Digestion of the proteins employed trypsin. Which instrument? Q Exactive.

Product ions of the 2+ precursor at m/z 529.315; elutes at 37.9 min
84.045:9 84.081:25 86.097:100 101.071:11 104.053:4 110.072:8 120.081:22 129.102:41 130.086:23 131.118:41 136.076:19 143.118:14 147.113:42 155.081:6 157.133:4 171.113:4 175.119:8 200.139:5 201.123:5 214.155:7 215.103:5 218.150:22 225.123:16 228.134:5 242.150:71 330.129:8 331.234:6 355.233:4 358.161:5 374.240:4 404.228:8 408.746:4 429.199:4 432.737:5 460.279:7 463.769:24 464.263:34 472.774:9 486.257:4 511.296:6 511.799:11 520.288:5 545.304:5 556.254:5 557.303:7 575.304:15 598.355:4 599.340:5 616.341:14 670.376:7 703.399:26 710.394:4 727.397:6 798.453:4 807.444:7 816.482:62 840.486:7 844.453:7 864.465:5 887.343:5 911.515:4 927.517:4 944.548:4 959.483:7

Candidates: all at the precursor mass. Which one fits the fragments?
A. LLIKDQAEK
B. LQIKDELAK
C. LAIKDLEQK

Candidate B: LQIKDELAK. Matched b and y ions by option: 4 for A, 16 for B and 4 for C.

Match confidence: confident, 99%
Marked peaks: 147.113 -> y1, 218.150 -> y2, 331.234 -> y3, 460.279 -> y4, 575.304 -> y5, 703.399 -> y6, 816.482 -> y7, 408.746 -> y7(2+), 944.548 -> y8, 472.774 -> y8(2+), 242.150 -> b2, 355.233 -> b3, 598.355 -> b5, 727.397 -> b6, 840.486 -> b7, 911.515 -> b8, 129.102 -> y1-H2O, 130.086 -> y1-NH3, 200.139 -> y2-H2O, 201.123 -> y2-NH3, 927.517 -> y8-NH3, 463.769 -> y8-H2O(2+), 464.263 -> y8-NH3(2+), 225.123 -> b2-NH3, 214.155 -> a2, 358.161 -> internal-DEL, 429.199 -> internal-DELA, 486.257 -> internal-IKDE, 84.045 -> imm. E-H2O, 84.081 -> imm. K-NH3, 86.097 -> imm. L/I, 101.071 -> imm. Q
Probable co-eluting peptide: QAVQM(ox)FGPAQHGVAK, charge 3, m/z 528.93; its peaks: 374.240 -> y4, 511.296 -> y5, 710.394 -> y7, 807.444 -> y8, 864.465 -> y9